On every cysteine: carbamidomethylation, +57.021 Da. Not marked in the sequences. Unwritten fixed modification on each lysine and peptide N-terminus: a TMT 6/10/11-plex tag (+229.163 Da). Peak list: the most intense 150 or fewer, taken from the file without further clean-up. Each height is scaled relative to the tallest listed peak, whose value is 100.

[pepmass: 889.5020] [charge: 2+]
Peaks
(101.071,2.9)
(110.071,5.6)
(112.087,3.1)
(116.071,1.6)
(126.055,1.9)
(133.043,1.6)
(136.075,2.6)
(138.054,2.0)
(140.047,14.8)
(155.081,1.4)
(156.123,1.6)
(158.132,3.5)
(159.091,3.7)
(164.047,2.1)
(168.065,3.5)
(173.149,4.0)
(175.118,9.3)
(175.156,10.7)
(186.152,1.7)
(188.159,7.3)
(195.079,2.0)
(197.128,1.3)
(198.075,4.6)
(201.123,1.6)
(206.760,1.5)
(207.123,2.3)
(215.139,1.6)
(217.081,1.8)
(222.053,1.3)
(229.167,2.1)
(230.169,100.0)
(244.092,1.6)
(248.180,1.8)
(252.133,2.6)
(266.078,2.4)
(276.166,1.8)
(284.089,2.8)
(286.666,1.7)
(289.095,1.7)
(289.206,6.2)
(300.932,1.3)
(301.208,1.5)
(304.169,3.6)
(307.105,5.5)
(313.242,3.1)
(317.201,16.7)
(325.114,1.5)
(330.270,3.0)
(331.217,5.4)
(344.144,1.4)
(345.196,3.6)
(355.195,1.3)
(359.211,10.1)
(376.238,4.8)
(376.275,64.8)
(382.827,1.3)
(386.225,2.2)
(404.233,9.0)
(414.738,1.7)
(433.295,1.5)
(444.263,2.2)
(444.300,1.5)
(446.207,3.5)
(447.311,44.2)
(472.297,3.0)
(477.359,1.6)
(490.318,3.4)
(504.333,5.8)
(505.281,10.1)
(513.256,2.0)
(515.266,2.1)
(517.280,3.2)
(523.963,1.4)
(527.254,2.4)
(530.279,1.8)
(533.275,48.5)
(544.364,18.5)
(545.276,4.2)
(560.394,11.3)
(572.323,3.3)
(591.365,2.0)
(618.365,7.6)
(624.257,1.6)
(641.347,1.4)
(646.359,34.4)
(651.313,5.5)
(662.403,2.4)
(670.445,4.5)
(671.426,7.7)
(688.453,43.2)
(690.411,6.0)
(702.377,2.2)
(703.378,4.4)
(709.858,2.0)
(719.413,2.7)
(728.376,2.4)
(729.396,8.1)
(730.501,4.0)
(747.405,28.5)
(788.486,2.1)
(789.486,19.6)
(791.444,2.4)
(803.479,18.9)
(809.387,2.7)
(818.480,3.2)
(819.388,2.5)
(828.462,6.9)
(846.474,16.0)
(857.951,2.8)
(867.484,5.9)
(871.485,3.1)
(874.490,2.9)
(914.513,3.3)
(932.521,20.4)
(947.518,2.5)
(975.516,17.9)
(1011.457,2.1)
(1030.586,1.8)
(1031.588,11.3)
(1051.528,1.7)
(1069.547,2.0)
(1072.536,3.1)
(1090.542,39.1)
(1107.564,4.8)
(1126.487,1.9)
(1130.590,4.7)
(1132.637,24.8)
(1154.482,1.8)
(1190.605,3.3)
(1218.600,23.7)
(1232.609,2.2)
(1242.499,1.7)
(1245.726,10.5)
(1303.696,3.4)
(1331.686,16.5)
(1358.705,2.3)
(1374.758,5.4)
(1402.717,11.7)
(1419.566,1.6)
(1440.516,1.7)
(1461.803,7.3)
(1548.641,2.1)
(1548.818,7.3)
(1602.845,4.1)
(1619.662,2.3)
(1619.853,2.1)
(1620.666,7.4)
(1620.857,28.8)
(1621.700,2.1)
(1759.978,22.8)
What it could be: {"SSEITVEDQIAK": "99%"}
PTMs: only the fixed ones
Formula: C71[13C]8H134N16[15N]2O27
Precursor error: +1.1 ppm
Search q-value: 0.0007
Protein: Voltage-dependent anion-selective channel protein 2 (NEMVEDRAFT_v1g194326, A7SWS9)
Position in protein: 83-94
Termini: one end was not made by the enzyme
Stretches of unproven order: none
Ion assignments:
101.071	immonium Q
197.128	internal IT-H2O
201.123	internal TV
215.139	internal IT
217.081	internal SE
230.169	cleaved tag
244.092	internal DQ
289.206	a1
317.201	b1
344.144	internal VED
376.238	a2
376.275	y1
386.225	b2-H2O
404.233	b2
447.311	y2
505.281	a3
515.266	b3-H2O
533.275	b3
560.394	y3
618.365	a4
646.359	b4
670.445	y4-H2O
671.426	y4-NH3
688.453	y4
719.413	a5
729.396	b5-H2O
747.405	b5
803.479	y5
818.480	a6
828.462	b6-H2O
846.474	b6
914.513	y6-H2O
932.521	y6
947.518	a7
975.516	b7
1031.588	y7
1072.536	b8-H2O
1090.542	b8
1132.637	y8
1190.605	a9
1218.600	b9
1245.726	y9
1303.696	a10
1331.686	b10
1374.758	y10
1402.717	b11
1461.803	y11

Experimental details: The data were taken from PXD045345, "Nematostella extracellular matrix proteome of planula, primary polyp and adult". Sample: Nematostella vectensis. The sample: material: decellularized mesoglea (extracellular matrix). The proteins underwent trypsin digestion. Data acquired on Q Exactive.